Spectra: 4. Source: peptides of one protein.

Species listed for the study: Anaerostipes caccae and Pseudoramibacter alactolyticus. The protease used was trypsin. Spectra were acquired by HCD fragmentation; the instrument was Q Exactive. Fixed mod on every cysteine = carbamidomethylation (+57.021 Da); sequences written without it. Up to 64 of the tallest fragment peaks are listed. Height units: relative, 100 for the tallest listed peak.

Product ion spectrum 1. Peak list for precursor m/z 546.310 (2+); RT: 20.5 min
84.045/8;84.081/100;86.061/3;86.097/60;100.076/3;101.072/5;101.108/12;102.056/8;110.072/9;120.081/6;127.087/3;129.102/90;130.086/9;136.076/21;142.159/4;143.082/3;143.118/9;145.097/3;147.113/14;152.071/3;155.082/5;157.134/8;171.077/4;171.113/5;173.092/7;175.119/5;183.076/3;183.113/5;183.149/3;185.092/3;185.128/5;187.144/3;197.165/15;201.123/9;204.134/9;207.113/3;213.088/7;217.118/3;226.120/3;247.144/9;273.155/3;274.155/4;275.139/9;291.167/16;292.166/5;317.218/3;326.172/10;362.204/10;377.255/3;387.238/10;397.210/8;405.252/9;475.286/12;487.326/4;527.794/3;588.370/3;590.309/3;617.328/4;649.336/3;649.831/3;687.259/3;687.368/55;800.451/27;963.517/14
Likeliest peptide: KYLPDLASGK
Confidence: 99%
Assigned peaks: immonium K-17 84.081, immonium L/I 86.097, a(1) 101.108, y(1)-18 129.102, y(1)-17 130.086, immonium Y 136.076, y(1) 147.113, internal LA-28 157.134, internal PD-28 185.092, internal LA 185.128, y(2) 204.134, internal PD 213.088, y(3)-18 273.155, b(2)-18 274.155, b(2)-17 275.139, y(3) 291.167, b(2) 292.166, internal LPD 326.172, y(4) 362.204, a(3) 377.255, b(3)-18 387.238, internal PDLA 397.210, b(3) 405.252, y(5) 475.286, y(6) 590.309, b(5) 617.328, y(7) 687.368, y(8) 800.451, y(9) 963.517

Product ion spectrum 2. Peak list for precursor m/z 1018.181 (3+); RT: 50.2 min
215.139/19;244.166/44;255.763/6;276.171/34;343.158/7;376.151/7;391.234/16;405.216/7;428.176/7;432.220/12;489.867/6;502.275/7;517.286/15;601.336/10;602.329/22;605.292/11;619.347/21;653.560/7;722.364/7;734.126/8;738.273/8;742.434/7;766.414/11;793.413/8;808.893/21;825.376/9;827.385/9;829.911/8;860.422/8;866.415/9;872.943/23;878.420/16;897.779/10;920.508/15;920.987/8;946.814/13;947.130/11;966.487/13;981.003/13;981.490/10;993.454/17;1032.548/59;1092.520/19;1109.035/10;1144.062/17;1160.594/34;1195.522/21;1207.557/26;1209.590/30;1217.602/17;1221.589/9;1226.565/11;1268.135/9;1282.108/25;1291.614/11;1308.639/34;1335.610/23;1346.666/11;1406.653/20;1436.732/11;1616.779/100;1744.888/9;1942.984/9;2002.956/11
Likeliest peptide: TLFKEFAENEVKPLAQDVDETEQFPK
Confidence: 99%
Assigned peaks: b(2) 215.139, y(2) 244.166, internal FK 276.171, y(3) 391.234, internal FKE 405.216, y(4)-17 502.275, b(5)-18 601.336, b(5)-17 602.329, b(10)^2+ 605.292, b(5) 619.347, b(6) 766.414, y(14)^2+ 808.893, y(7)-18 860.422, y(15)^2+ 872.943, y(7) 878.420, y(23)^3+ 897.779, b(8) 966.487, b(17)^2+ 981.003, y(8) 993.454, y(9) 1092.520, y(20)^2+ 1144.062, y(10) 1207.557, b(10) 1209.590, y(21)^2+ 1217.602, y(22)^2+ 1282.108, b(11)-17 1291.614, b(11) 1308.639, y(11) 1335.610, y(12) 1406.653, b(12) 1436.732, y(14) 1616.779, y(15) 1744.888, b(17)-18 1942.984

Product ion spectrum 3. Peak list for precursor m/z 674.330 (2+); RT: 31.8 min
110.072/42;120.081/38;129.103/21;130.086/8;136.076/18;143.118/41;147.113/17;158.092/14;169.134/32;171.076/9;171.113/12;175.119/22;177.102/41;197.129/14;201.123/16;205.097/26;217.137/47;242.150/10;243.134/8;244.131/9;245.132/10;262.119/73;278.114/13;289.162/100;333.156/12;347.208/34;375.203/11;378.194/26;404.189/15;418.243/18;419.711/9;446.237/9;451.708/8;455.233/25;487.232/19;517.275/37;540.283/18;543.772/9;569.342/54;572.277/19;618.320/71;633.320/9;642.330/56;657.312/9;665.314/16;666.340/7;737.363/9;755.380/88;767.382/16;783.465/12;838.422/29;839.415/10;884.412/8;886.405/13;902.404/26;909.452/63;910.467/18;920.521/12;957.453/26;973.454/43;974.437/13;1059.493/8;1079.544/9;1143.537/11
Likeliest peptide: GFGIAM[Oxidation]HTLDGGR
Confidence: 99%
Assigned peaks: immonium H 110.072, immonium F 120.081, internal GI-28 143.118, y(1)-17 158.092, internal GI 171.113, y(1) 175.119, a(2) 177.102, b(2) 205.097, internal GIA 242.150, b(3) 262.119, y(3) 289.162, a(4) 347.208, b(4) 375.203, y(7)^2+ 378.194, y(4) 404.189, a(5) 418.243, y(8)-64^2+ 419.711, b(5) 446.237, y(8)^2+ 451.708, y(9)-64^2+ 455.233, y(9)^2+ 487.232, y(5) 517.275, y(11)-64^2+ 540.283, y(10)^2+ 543.772, y(11)^2+ 572.277, y(6) 618.320, p-64^2+ 642.330, p-18^2+ 665.314, b(7)-64 666.340, y(7)-18 737.363, y(7) 755.380, b(8)-64 767.382, y(8)-64 838.422, y(8)-18 884.412, y(8) 902.404, y(9)-64 909.452, y(9) 973.454, b(10) 1059.493

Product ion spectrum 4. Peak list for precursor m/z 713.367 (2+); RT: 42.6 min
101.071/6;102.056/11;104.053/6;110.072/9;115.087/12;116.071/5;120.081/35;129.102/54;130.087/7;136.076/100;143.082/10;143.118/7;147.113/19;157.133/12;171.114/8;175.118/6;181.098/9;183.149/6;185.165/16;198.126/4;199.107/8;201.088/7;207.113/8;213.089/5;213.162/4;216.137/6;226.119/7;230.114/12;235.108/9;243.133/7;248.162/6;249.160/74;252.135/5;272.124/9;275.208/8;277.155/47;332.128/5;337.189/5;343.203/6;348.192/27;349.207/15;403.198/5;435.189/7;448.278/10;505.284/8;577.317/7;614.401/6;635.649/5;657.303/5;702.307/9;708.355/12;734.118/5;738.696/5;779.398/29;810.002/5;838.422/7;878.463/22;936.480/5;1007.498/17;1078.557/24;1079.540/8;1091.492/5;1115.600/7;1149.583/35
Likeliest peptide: LYAAEVAMEVTTK
Confidence: 90%
Assigned peaks: immonium E 102.056, immonium M 104.053, internal AA-28 115.087, y(1)-18 129.102, y(1)-17 130.087, immonium Y 136.076, internal AA 143.082, internal VA-28 143.118, y(1) 147.113, internal VA 171.114, internal AE 201.088, internal YA-28 207.113, internal YA 235.108, y(2) 248.162, a(2) 249.160, internal AAE 272.124, b(2) 277.155, internal AME 332.128, b(3) 348.192, y(3) 349.207, internal YAAE 435.189, y(4) 448.278, y(5) 577.317, y(6) 708.355, y(7) 779.398, y(8) 878.463, y(9) 1007.498, y(10) 1078.557, y(11) 1149.583

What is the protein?
Acyl-CoA dehydrogenase, C-terminal domain protein (ANACAC_00253, B0M9N1, Anaerostipes caccae).

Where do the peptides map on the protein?
TLFKEFAENEVKPLAQDVDETEQFPK (14-39), KYLPDLASGK (109-118), GFGIAMHTLDGGR (235-247), LYAAEVAMEVTTK (325-337).

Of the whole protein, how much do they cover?
Coverage by residue: 62 of 383 (16%).